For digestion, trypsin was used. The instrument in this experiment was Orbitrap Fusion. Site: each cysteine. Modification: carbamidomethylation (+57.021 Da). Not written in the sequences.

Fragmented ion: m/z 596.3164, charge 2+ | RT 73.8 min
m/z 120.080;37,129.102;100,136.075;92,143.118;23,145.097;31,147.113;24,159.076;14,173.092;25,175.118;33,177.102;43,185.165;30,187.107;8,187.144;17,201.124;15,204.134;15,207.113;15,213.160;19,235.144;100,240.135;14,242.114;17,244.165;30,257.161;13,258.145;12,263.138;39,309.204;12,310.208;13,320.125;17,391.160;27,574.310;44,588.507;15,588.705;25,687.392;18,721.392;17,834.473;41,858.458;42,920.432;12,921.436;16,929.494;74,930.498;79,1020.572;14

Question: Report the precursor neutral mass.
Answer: 1190.618 Da = 2 × (m/z − 1.00728).

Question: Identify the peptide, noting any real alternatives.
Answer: VYAGNLGWGVR - near certain, 99%

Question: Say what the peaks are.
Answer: immonium Y = 136.075 | y1 = 175.118 | a2 = 235.144 | y2-NH3 = 257.161 | b2 = 263.138 | y5 = 574.310 | y6 = 687.392 | y8 = 858.458 | y9 = 929.494 | y9 isotope = 930.498

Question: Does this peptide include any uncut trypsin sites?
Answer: It has none.

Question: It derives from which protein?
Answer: RRM domain-containing protein (CFC21_016842, A0A9R1DZL7), residues 219 to 229; the same sequence is also encoded elsewhere (other genes: 2).